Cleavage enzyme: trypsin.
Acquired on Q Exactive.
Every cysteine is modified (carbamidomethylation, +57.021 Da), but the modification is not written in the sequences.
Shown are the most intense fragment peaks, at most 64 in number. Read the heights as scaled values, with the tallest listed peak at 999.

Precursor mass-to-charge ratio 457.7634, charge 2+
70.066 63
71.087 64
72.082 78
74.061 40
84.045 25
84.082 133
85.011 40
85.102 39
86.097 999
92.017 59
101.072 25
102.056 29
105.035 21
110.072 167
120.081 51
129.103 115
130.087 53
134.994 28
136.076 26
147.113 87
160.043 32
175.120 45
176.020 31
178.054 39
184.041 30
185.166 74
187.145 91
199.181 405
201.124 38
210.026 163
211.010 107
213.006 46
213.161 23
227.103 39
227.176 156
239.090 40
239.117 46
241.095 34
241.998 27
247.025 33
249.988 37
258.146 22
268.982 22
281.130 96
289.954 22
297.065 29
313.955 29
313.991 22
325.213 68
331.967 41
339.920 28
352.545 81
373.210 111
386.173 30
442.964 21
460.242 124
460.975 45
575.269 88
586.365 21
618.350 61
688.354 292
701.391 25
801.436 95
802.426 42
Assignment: LLLDSPEK
Probability: 99%
Other possibilities: nothing close
PTMs: none
Chemical formula: C41H71N9O14
Monoisotopic mass: 913.5120 Da
Mass error: +0.2 ppm
Explained intensity: 56%
Bond coverage: 6 of 7
Measured neutral mass: 913.512 Da
Residues the ladder does not order: P6-E7
Assigned peaks:
70.066 63 immonium P
71.087 64 n/a
72.082 78 n/a
74.061 40 n/a
84.045 25 immonium E-H2O
84.082 133 immonium K-NH3
85.011 40 n/a
85.102 39 n/a
86.097 999 immonium L/I
92.017 59 n/a
101.072 25 n/a
102.056 29 immonium E
105.035 21 n/a
110.072 167 n/a
120.081 51 n/a
129.103 115 y(1)-H2O
130.087 53 y(1)-NH3
134.994 28 n/a
136.076 26 n/a
147.113 87 y(1)
160.043 32 n/a
175.120 45 n/a
176.020 31 n/a
178.054 39 n/a
184.041 30 n/a
185.166 74 n/a
187.145 91 n/a
199.181 405 a(2)
201.124 38 n/a
210.026 163 n/a
211.010 107 n/a
213.006 46 n/a
213.161 23 n/a
227.103 39 internal-PE
227.176 156 b(2)
239.090 40 n/a
239.117 46 n/a
241.095 34 n/a
241.998 27 n/a
247.025 33 n/a
249.988 37 n/a
258.146 22 y(2)-H2O
268.982 22 n/a
281.130 96 n/a
289.954 22 n/a
297.065 29 n/a
313.955 29 n/a
313.991 22 n/a
325.213 68 n/a
331.967 41 n/a
339.920 28 n/a
352.545 81 n/a
373.210 111 y(3)
386.173 30 n/a
442.964 21 n/a
460.242 124 y(4)
460.975 45 n/a
575.269 88 y(5)
586.365 21 n/a
618.350 61 n/a
688.354 292 y(6)
701.391 25 n/a
801.436 95 y(7)
802.426 42 n/a